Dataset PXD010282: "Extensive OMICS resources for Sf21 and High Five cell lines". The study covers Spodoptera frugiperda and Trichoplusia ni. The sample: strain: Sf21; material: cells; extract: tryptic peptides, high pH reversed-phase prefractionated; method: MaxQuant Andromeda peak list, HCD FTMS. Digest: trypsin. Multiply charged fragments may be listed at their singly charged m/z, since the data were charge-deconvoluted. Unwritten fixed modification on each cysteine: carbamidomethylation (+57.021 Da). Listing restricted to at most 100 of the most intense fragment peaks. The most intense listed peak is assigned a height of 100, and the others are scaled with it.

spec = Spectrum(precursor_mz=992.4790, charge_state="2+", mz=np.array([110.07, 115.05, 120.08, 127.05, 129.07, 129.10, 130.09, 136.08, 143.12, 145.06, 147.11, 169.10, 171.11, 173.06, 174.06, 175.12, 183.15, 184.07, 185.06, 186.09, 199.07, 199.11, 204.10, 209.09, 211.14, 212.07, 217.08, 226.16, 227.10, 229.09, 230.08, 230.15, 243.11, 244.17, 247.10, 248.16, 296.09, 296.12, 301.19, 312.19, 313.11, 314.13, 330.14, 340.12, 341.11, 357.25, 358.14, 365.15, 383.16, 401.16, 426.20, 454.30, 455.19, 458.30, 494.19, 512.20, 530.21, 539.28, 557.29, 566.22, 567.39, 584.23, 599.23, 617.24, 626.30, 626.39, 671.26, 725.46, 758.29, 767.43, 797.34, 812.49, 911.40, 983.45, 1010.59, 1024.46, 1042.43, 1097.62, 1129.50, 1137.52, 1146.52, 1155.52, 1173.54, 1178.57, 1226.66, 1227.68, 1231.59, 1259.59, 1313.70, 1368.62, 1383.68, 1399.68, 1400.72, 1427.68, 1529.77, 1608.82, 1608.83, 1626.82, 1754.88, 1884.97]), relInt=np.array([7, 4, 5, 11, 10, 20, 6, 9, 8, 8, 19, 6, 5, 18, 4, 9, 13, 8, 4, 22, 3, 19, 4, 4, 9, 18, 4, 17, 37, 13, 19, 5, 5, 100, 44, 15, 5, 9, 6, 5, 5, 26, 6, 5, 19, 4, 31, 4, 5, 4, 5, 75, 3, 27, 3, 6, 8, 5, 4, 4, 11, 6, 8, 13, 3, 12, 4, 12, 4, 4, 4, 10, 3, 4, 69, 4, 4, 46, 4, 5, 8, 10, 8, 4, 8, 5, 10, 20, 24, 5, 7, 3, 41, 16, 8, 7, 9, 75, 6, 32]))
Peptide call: N[Deamidated]GGQPESSESPTSGTLPLPK
Certainty: very likely, 95%
Competing matches: none
PTMs: deamidation on N1
Elemental formula: C83H134N22O34
Theoretical neutral mass: 1982.9433 Da
Precursor error: +0.1 ppm
Matched intensity: 68%
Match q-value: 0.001
Neutral mass: 1982.943 Da
Residues whose order the peaks leave open: N1-G2, P11-T12, G14-T15
Peaks accounted for: 115.05 -> int(GG) | 129.10 -> y1-H2O | 130.09 -> y1-NH3 | 145.06 -> a2 | 147.11 -> y1 | 171.11 -> int(PT-CO) | 173.06 -> b2 | 183.15 -> int(LP-CO) | 186.09 -> int(GQ) | 199.07 -> int(ES-H2O) | 199.11 -> int(PT) | 209.09 -> int(PE-H2O) | 211.14 -> int(LP) | 212.07 -> b3-H2O | 217.08 -> int(ES) | 226.16 -> y2-H2O | 227.10 -> int(PE) | 230.08 -> b3 | 243.11 -> int(GGQ) | 244.17 -> y2 | 296.12 -> int(PES-H2O) | 312.19 -> int(TLP) | 314.13 -> int(PES) | 330.14 -> a4 | 340.12 -> b4-H2O | 341.11 -> b4-NH3 | 357.25 -> y3 | 358.14 -> b4 | 401.16 -> int(PESS) | 454.30 -> y4 | 455.19 -> b5 | 530.21 -> int(PESSE) | 557.29 -> int(PTSGTL) | 566.22 -> b6-H2O | 567.39 -> y5 | 584.23 -> b6 | 617.24 -> int(PESSES) | 671.26 -> b7 | 725.46 -> y7 | 758.29 -> b8 | 812.49 -> y8 | 1010.59 -> y10 | 1097.62 -> y11 | 1226.66 -> y12 | 1313.70 -> y13 | 1400.72 -> y14 | 1529.77 -> y15 | 1608.82 -> y16-H2O | 1626.82 -> y16 | 1754.88 -> y17